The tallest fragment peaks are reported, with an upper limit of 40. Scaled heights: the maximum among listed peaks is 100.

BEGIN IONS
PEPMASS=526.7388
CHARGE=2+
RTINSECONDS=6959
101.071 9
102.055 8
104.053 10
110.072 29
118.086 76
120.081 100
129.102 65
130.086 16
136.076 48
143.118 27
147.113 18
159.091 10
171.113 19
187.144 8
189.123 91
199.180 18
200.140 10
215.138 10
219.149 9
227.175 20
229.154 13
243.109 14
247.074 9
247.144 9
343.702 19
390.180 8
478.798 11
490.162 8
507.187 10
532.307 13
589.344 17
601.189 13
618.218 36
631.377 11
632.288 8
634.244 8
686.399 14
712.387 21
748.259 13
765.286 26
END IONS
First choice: MDENQFVAV (confidence 99%)
Elemental formula: C45H69N11O16S | Calculated monoisotopic mass: 1051.4644 Da | Precursor error: -1.3 ppm | Intensity explained: 52% | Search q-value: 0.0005 | Observed mass: 1051.463 Da | Specificity: one end was not made by the enzyme
Assignments:
mz,ion
101.07,imm(Q)
102.06,imm(E)
104.05,imm(M)
118.09,y1
120.08,imm(F)
171.11,y2-H2O
189.12,y2
219.15,internal FV-CO
243.11,internal NQ
247.07,b2
247.14,internal FV
390.18,internal NQF
490.16,b4
601.19,b5-NH3
618.22,b5
748.26,b6-NH3
765.29,b6

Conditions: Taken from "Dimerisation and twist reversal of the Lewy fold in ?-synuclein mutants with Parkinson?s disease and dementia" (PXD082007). Organism(s): Homo sapiens. Sample details: material: brain; extract: sarkosyl-insoluble fraction; method: label-free LC-MS/MS, Q Exactive Plus. Enzymatic digestion was performed using trypsin. Precursor fragmentation: HCD.